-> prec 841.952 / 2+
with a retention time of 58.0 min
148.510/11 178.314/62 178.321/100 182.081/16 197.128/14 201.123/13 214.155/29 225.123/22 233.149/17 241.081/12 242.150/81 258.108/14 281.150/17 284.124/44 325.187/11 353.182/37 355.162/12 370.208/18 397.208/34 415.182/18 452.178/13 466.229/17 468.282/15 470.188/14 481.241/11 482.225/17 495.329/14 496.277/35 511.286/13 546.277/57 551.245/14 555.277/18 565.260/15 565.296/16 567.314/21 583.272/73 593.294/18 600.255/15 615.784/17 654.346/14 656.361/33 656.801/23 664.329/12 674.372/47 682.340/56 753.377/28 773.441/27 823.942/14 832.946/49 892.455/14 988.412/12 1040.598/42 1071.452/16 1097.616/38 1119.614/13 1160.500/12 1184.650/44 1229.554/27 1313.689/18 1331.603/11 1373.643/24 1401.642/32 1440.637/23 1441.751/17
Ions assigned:
233.149 → y2
546.277 → y5
674.372 → y6
773.441 → y7
1040.598 → y10
1097.616 → y11
1184.650 → y12
1313.689 → y13
1441.751 → y14
242.150 → b2
370.208 → b3
656.361 → y6-H2O
225.123 → b2-NH3
353.182 → b3-NH3
481.241 → b4-H2O
482.225 → b4-NH3
892.455 → b9-H2O
1119.614 → b11-H2O
214.155 → a2
832.946 → precursor-H2O++
325.187 → internal-GPGL
415.182 → internal-PSET
495.329 → internal-PGLVK
Best hit: QLQESGPGLVKPSETL
ID confidence: 99%
Mods: none | Formula: C73H123N19O26 | Calculated monoisotopic mass: 1681.8887 Da | Bonds covered: 9 of 15 | Order not shown by the fragments: Q1-L2, P7-L9, P12-E14, T15-L16

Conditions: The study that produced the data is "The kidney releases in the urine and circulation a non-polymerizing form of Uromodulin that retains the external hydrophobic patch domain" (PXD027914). Sample origin: Homo sapiens. Sample details: method: Orbitrap Fusion Lumos, chymotrypsin digest, EThcD. Digestion: chymotrypsin. Acquired with HCD fragmentation.